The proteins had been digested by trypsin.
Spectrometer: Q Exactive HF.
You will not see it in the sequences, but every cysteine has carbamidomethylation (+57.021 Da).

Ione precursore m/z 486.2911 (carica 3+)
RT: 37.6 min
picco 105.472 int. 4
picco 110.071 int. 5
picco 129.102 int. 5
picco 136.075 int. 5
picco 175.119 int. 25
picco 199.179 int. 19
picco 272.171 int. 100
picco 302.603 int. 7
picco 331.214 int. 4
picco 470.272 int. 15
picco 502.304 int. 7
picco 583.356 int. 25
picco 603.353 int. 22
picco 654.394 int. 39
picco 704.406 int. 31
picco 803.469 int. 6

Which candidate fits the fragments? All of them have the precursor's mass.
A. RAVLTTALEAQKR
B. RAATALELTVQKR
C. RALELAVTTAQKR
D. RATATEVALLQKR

RALELAVTTAQKR, candidate C. Ion types: b and y; matched: 2 for A, 1 for B, 8 for C and 1 for D.

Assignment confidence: 0.99
Fragment assignments: 175.119 = y1; 502.304 = y4; 603.353 = y5; 704.406 = y6; 803.469 = y7; 470.272 = b4; 583.356 = b5; 654.394 = b6